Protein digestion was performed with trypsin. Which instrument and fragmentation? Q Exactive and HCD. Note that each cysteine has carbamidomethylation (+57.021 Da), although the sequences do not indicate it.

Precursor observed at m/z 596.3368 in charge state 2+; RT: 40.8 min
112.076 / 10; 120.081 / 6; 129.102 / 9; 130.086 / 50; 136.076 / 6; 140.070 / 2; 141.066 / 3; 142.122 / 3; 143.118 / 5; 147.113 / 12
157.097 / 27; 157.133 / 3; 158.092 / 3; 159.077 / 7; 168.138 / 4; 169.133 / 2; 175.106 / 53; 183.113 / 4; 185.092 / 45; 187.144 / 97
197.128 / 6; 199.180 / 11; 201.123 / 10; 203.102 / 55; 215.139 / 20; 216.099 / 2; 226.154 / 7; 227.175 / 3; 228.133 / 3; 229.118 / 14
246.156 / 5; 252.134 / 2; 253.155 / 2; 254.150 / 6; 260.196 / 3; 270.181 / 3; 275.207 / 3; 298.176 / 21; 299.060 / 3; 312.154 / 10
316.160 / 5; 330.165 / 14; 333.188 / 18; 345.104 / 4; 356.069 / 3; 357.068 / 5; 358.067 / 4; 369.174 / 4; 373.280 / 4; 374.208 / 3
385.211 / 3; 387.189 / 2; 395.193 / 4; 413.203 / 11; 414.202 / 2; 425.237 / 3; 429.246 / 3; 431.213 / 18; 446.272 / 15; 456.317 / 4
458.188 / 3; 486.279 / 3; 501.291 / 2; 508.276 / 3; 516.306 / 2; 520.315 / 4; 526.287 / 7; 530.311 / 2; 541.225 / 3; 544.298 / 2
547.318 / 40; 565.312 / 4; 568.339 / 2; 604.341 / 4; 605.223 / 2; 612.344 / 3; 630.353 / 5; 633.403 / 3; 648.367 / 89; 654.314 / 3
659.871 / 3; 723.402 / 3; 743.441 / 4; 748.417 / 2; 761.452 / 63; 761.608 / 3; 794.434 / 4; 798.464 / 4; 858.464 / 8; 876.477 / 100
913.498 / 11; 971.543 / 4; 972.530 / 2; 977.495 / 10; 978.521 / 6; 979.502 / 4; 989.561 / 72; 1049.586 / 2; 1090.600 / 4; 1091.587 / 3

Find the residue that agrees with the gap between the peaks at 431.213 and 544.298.
The peaks are 113.085 apart, matching leucine or isoleucine (L/I) with residue mass 113.084.

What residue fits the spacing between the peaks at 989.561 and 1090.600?
The difference is 101.039, which corresponds to threonine (T), residue mass 101.048.

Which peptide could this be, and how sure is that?
1. TTLDLTTLSAR (0.90)

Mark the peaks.
int. SA-18 141.066 | y1-17 158.092 | int. SA 159.077 | a2 175.106 | int. LS-18 183.113 | b2-18 185.092 | int. TL-28 187.144 | int. TL-18 197.128 | int. LS 201.123 | b2 203.102 | int. TL 215.139 | int. LD 229.118 | y2 246.156 | b3-18 298.176 | int. TLD-18 312.154 | y3-17 316.160 | int. TLD 330.165 | y3 333.188 | b4-18 413.203 | y4-17 429.246 | b4 431.213 | y4 446.272 | y9-18^2 486.279 | a5 516.306 | b5-18 526.287 | b5 544.298 | y5 547.318 | y6-18 630.353 | y6 648.367 | y7-18 743.441 | y7 761.452 | y8-18 858.464 | y8 876.477 | y9-18 971.543 | y9-17 972.530 | y9 989.561 | y10 1090.600

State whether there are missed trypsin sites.
None were missed.

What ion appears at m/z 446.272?
That's y4 at m/z 446.272, in other words the last 4 residues (LSAR), charge 1+.

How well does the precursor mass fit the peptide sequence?
Since the calculated m/z is 596.3326, the error works out to +7.0 ppm.

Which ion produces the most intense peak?
The peak at m/z 876.477 is y8: the last 8 residues (DLTTLSAR), charge 1+.